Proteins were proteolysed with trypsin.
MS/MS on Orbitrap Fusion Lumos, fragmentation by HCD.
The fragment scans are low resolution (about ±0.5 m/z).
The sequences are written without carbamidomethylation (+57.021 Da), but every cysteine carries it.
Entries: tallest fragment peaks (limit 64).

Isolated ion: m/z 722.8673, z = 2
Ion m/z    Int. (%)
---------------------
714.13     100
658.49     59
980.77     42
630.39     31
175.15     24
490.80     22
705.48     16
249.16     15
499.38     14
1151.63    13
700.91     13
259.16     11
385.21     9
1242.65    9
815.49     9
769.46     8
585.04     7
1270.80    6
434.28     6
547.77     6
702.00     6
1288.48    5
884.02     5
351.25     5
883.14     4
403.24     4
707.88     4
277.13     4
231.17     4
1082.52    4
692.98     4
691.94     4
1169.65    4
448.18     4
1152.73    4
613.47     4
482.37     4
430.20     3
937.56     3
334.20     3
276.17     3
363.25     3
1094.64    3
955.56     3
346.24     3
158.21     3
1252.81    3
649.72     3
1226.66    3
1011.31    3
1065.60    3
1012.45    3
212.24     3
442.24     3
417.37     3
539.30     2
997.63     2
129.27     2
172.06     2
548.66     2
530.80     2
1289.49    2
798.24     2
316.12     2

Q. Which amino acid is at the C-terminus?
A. The residue is arginine (R).

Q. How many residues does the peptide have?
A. A total of 13 residues.

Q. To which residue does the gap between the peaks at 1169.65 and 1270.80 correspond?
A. The gap comes to 101.15. The residue that fits is threonine (T), residue mass 101.05.

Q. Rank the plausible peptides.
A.
  EFGNPNRPVASTR - 0.99

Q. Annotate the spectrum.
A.
ion	m/z
precursor-18^2+	714.13
y12^2+	658.49
y6	630.39
y1	175.15
a2	249.16
y9^2+	499.38
b11-18 or y11-17	1151.63
b2-18 or y2-17	259.16
a12	1242.65
b7	815.49
y7-17	769.46
b12	1270.80
y4	434.28
b2	277.13
b10	1082.52
b11	1169.65
b4	448.18
y6-17	613.47
b4-18	430.20
b3	334.20
y2	276.17
y3	363.25
y10-17	1094.64
y3-17	346.24
y1-17	158.21
b10-17	1065.60
y9	997.63
b3-18	316.12

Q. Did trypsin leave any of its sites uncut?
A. No missed sites.

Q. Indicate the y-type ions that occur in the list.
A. y1, y2, y3, y4, y6, y9 and y12.